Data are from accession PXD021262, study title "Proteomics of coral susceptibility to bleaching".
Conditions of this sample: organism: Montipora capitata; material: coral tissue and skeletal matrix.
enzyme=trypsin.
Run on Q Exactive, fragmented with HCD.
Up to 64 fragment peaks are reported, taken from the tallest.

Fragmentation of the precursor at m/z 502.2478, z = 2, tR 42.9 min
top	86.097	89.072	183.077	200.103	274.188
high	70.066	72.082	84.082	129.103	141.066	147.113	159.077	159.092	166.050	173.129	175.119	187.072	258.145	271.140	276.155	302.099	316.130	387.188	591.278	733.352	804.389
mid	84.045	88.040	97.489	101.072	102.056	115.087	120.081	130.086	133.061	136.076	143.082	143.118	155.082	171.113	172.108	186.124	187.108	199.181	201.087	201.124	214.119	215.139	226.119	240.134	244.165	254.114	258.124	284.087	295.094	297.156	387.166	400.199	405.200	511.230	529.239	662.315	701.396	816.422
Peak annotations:
147.11: y1 +K
276.16: y2 +E
405.20: y3 +E
591.28: y4 +W
662.32: y5 +A
733.35: y6 +A
804.39: y7 +A
200.10: b2 +AQ
271.14: b3 +A
129.10: y1-H2O
130.09: y1-NH3
258.15: y2-H2O
387.19: y3-H2O
183.08: b2-NH3
254.11: b3-NH3
172.11: a2
214.12: AAA internal
387.17: AWE internal
400.20: AAAW internal
84.05: E-H2O immonium
84.08: K-NH3 immonium
101.07: Q immonium
102.06: E immonium
159.09: W immonium
Peptide: AQAAAWEEK
Chance of being right: 99%
Modified residues: none; Molecular formula: C44H66N12O15; Share of listed intensity explained: 44%; Bonds covered: 7 of 8; Precursor neutral mass: 1002.481 Da; Order not fixed by the main ion series: A1-Q2